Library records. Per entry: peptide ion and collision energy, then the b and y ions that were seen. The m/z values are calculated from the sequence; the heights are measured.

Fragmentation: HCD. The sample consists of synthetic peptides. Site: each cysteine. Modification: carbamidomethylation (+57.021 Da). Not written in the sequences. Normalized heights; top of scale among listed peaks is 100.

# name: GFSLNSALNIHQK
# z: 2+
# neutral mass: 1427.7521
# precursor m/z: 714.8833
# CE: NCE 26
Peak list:
[147.113,16%] = y1
[205.097,22%] = b2
[275.171,22%] = y2
[292.129,49%] = b3
[405.213,6%] = b4
[412.230,48%] = y3
[512.780,23%] = y9(2+)
[519.256,5%] = b5
[525.314,13%] = y4
[569.322,29%] = y10(2+)
[606.288,5%] = b6
[612.838,61%] = y11(2+)
[639.357,38%] = y5
[686.373,8%] = y12(2+)
[752.441,44%] = y6
[790.409,3%] = b8
[823.478,44%] = y7
[904.452,5%] = b9
[910.510,72%] = y8
[1017.536,8%] = b10
[1024.553,100%] = y9
[1137.637,17%] = y10
[1154.595,21%] = b11
[1224.670,19%] = y11
[1282.654,9%] = b12

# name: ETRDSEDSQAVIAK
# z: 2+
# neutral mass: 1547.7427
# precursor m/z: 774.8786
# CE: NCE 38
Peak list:
[147.113,59%] = y1
[218.150,64%] = y2
[560.231,27%] = b10(2+)
[718.300,21%] = b6
[833.327,52%] = b7
[1048.418,41%] = b9
[1119.455,100%] = b10
[1218.523,82%] = b11

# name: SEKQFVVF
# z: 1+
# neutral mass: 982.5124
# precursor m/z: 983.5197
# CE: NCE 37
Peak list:
[217.082,20%] = b2
[265.155,7%] = y2
[345.177,22%] = b3
[473.235,100%] = b4
[620.304,34%] = b5
[719.372,8%] = b6

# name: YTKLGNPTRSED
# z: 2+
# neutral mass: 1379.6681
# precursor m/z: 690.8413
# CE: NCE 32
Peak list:
[265.118,11%] = b2
[393.213,13%] = b3
[506.221,3%] = y4
[506.297,28%] = b4
[516.285,3%] = b9(2+)
[558.786,57%] = y10(2+)
[563.319,6%] = b5
[607.268,2%] = y5
[609.310,22%] = y11(2+)
[624.323,8%] = b11(2+)
[677.362,8%] = b6
[704.321,51%] = y6
[818.364,17%] = y7
[875.385,100%] = y8
[988.469,68%] = y9
[1031.563,1%] = b9
[1116.564,16%] = y10
[1217.612,3%] = y11

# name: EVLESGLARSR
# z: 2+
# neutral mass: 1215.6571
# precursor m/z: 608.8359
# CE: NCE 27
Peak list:
[175.119,23%] = y1
[229.118,44%] = b2
[262.151,13%] = y2
[330.201,4%] = y6(2+)
[342.202,14%] = b3
[373.717,100%] = y7(2+)
[418.252,3%] = y3
[438.238,12%] = y8(2+)
[471.245,11%] = b4
[489.289,7%] = y4
[494.780,54%] = y9(2+)
[544.315,82%] = y10(2+)
[558.277,3%] = b5
[602.373,3%] = y5
[659.395,12%] = y6
[728.383,3%] = b7
[746.427,23%] = y7
[875.469,15%] = y8
[955.521,7%] = b9
[988.553,10%] = y9
[1042.553,9%] = b10

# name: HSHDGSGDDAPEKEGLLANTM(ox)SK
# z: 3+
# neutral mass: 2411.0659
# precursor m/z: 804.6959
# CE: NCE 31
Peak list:
[147.113,11%] = y1
[225.098,100%] = b2
[234.145,21%] = y2
[362.157,7%] = b3
[381.180,12%] = y3
[454.660,28%] = b9(2+)
[477.184,26%] = b4
[482.228,21%] = y4
[490.179,29%] = b10(2+)
[596.271,27%] = y5
[603.226,8%] = b12(2+)
[604.321,29%] = y11(2+)
[621.238,8%] = b6
[667.308,47%] = y6
[717.369,52%] = y13(2+)
[731.795,26%] = b14(2+)
[752.887,45%] = y14(2+)
[760.306,17%] = b15(2+)
[780.392,45%] = y7
[793.286,17%] = b8
[816.848,17%] = b16(2+)
[873.390,10%] = b17(2+)
[893.476,9%] = y8
[908.313,58%] = b9
[908.908,13%] = b18(2+)
[950.498,48%] = y9
[968.452,24%] = y19(2+)
[979.350,77%] = b10
[1025.965,18%] = y20(2+)
[1079.540,42%] = y10
[1094.495,39%] = y21(2+)
[1138.011,11%] = y22(2+)
[1205.445,23%] = b12

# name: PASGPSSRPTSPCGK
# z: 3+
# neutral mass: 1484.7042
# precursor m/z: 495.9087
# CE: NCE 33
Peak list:
[147.113,4%] = y1
[169.097,23%] = b2
[204.134,10%] = y2
[256.129,6%] = b3
[313.151,2%] = b4
[364.165,2%] = y3
[461.218,13%] = y4
[513.254,3%] = b11(2+)
[538.761,2%] = y10(2+)
[548.250,3%] = y5
[587.288,20%] = y11(2+)
[615.798,28%] = y12(2+)
[641.796,2%] = b13(2+)
[659.314,100%] = y13(2+)
[694.833,77%] = y14(2+)
[746.350,7%] = y7
[989.483,2%] = y9

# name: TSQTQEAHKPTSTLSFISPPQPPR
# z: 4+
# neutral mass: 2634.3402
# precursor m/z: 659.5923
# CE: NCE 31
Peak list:
[175.119,6%] = y1
[185.116,2%] = y3(2+)
[189.087,7%] = b2
[272.172,2%] = y2
[297.672,17%] = y5(2+)
[317.146,2%] = b3
[346.198,100%] = y6(2+)
[369.224,19%] = y3
[389.714,9%] = y7(2+)
[418.193,4%] = b4
[497.283,5%] = y4
[533.265,3%] = b15(3+)
[546.252,3%] = b5
[582.288,2%] = b16(3+)
[594.336,62%] = y5
[605.297,3%] = b11(2+)
[648.994,6%] = b18(3+)
[675.294,4%] = b6
[681.344,4%] = b19(3+)
[691.389,71%] = y6
[697.372,4%] = y19(3+)
[755.878,6%] = b14(2+)
[756.382,6%] = b21(3+)
[778.421,59%] = y7
[799.394,16%] = b15(2+)
[816.427,2%] = y22(3+)
[872.929,17%] = b16(2+)
[883.390,4%] = b8
[891.505,5%] = y8
[929.471,6%] = b17(2+)

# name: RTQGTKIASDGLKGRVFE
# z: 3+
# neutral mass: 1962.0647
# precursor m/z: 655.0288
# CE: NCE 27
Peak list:
[148.060,60%] = y1
[295.129,17%] = y2
[368.211,12%] = y6(2+)
[393.235,24%] = b7(2+)
[424.753,5%] = y7(2+)
[428.754,17%] = b8(2+)
[453.264,100%] = y8(2+)
[472.270,6%] = b9(2+)
[510.777,12%] = y9(2+)
[529.783,66%] = b10(2+)
[544.284,21%] = b5
[550.298,6%] = y4
[554.293,29%] = y10(2+)
[558.294,11%] = b11(2+)
[589.812,27%] = y11(2+)
[607.320,61%] = y5
[614.836,21%] = b12(2+)
[646.354,29%] = y12(2+)
[672.379,32%] = b6
[678.883,46%] = b13(2+)
[707.394,6%] = b14(2+)
[735.415,47%] = y6
[785.445,19%] = b15(2+)
[785.463,19%] = b7
[856.500,12%] = b8
[905.520,52%] = y8
[1020.547,14%] = y9
[1058.559,40%] = b10
[1107.579,24%] = y10
[1178.616,16%] = y11